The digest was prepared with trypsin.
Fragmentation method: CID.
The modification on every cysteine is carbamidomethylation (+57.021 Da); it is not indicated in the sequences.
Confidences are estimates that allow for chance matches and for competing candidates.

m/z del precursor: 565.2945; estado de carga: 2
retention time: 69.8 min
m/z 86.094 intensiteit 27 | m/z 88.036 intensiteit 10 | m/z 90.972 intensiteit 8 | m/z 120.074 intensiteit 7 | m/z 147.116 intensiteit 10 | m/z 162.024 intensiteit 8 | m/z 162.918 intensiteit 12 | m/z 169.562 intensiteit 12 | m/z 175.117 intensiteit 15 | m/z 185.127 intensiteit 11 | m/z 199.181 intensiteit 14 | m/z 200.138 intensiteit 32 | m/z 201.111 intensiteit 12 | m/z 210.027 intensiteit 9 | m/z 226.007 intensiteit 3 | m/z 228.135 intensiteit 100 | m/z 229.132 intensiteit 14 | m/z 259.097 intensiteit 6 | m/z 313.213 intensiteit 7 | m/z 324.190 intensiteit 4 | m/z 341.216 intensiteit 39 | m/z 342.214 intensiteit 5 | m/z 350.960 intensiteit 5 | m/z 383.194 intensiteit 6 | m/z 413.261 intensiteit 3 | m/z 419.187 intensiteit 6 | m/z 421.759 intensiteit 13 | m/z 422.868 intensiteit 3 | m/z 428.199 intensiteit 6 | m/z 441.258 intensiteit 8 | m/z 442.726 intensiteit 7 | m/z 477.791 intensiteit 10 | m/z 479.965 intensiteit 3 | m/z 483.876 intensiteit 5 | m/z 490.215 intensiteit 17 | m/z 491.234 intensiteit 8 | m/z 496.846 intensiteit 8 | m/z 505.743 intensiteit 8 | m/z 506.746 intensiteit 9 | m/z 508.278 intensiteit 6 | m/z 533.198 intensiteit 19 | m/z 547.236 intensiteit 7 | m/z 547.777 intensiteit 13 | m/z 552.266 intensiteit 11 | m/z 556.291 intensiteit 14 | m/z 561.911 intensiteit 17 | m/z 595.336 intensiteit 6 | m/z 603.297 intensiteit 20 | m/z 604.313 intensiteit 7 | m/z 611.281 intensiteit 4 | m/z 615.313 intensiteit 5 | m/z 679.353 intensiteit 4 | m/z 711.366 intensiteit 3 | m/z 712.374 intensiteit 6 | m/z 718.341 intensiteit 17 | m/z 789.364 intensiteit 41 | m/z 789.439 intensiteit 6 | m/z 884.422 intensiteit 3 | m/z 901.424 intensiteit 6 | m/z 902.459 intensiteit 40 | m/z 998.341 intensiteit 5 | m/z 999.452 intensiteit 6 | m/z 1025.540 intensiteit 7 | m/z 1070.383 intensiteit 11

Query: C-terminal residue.
It is arginine (R).

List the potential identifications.
NLLADLAEDR 99%

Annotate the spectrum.
175.12: y(1) +R
419.19: y(3) +ED
718.34: y(6) +DLA
789.36: y(7) +A
902.46: y(8) +L
508.28: y(9) 2+ +L
228.14: b(2) +NL
341.22: b(3) +L
442.73: y(8)-H2O 2+
324.19: b(3)-NH3
200.14: a(2)
556.29: parent-H2O 2+
185.13: int. LA
86.09: imm L/I

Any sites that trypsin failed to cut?
Missed sites: 0.

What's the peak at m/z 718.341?
The peak at m/z 718.341 is y(6): the last 6 residues (DLAEDR), charge 1+.

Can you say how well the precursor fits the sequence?
We calculate m/z 565.2960, so the error is -2.7 ppm.

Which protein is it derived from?
ABC transporter ATP-binding protein (ccmA, I3RAN8), residues 171 to 180.